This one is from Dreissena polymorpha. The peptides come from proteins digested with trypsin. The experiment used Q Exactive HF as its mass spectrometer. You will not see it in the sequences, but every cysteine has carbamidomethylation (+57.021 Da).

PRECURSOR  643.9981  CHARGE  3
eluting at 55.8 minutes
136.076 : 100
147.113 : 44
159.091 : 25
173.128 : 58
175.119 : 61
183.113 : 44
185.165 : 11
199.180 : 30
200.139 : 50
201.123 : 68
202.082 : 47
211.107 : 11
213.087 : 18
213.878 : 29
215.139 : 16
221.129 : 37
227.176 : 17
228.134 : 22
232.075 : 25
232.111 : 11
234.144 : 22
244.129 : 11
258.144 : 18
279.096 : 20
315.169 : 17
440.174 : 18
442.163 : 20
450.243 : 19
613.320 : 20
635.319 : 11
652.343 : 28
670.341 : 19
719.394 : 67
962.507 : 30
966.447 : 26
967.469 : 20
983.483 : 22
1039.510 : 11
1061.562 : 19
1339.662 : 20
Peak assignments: {"y1+": 147.113, "y2+": 234.144, "y7+": 719.394, "y9+": 962.507, "y12+": 1339.662, "y12++": 670.341, "b2+": 201.123, "b3+": 315.169, "b2-H2O+": 183.113, "a2+": 173.128, "internal-NI-CO": 200.139, "internal-SN": 202.082, "internal-NI": 228.134, "internal-DK": 244.129, "internal-YD": 279.096, "internal-YDY": 442.163, "imm(Y)": 136.076}
Candidates, best first:
* LSNIYDYVDKPSTSLSK, high, 90%
Chemical formula: C86H136N20O30
Calculated monoisotopic mass: 1928.9731 Da
Precursor mass error: -0.3 ppm
Matched intensity: 57%
From protein: B box-type domain-containing protein (DPMN_094755, A0A9D4R2Y3)
Position in protein: 298-314
Neutral mass: 1928.972 Da